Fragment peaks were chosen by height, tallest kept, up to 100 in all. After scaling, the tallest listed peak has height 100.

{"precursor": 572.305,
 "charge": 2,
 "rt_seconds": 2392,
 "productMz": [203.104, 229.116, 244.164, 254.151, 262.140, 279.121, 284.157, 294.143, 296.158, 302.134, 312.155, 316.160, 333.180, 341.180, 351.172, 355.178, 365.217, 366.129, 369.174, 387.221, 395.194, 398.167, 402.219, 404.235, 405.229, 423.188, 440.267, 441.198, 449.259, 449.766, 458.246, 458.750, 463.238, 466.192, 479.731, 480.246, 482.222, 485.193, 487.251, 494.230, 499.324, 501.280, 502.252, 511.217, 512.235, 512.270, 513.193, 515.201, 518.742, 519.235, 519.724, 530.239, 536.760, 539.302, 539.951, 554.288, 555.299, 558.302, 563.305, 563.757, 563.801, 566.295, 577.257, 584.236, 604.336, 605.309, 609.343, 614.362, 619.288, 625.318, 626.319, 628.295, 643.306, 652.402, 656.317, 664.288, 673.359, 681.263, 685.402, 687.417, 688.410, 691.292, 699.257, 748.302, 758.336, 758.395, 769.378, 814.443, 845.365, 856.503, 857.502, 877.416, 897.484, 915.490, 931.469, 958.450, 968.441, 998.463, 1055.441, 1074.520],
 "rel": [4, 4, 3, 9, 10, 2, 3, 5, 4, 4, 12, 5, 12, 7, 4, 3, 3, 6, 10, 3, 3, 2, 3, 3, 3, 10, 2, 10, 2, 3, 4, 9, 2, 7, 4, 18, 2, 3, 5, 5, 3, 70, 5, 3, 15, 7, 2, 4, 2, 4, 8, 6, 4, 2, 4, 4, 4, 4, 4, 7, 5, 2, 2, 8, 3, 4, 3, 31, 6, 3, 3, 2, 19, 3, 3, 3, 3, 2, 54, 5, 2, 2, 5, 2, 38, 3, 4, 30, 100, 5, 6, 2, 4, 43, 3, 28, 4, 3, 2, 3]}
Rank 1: EVTEALPAWK [confident, 99%]
Share of listed intensity explained: 38% | Backbone bonds with an ion: 6 of 9 | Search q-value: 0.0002 | Taxon: Phocaeicola dorei | Order not fixed by the main ion series: E1-V2, A8-K10
Ion assignments:
- 404.235: y3
- 501.280: y4
- 614.362: y5
- 685.402: y6
- 814.443: y7
- 915.490: y8
- 458.246: y8(2+)
- 229.116: b2
- 530.239: b5
- 316.160: y2-NH3
- 897.484: y8-H2O
- 312.155: b3-H2O
- 441.198: b4-H2O
- 512.235: b5-H2O
- 625.318: b6-H2O
- 502.252: a5
- 563.305: precursor-H2O(2+)
- 563.801: precursor-NH3(2+)
- 302.134: int. TEA
- 355.178: int. PAW

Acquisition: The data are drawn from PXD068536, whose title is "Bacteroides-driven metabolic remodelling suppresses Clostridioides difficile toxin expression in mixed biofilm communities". Sample from Phocaeicola dorei CL02T00C15. The study asks how Bacteroides species change Clostridioides difficile toxin expression in mixed biofilms. Proteomics compares Phocaeicola (Bacteroides) dorei biofilms grown alone with biofilms co-cultured with C. difficile, three biological replicates each. Biofilms in SAB+ medium under anaerobic conditions; tryptic digestion; label-free nanoLC (C18 PepSep) coupled to timsTOF Pro in DDA-PASEF mode. Recorded for this sample: strain: CL02T00C15; medium: SAB+ broth. Enzyme: trypsin. Mass spectrometer used: timsTOF Pro.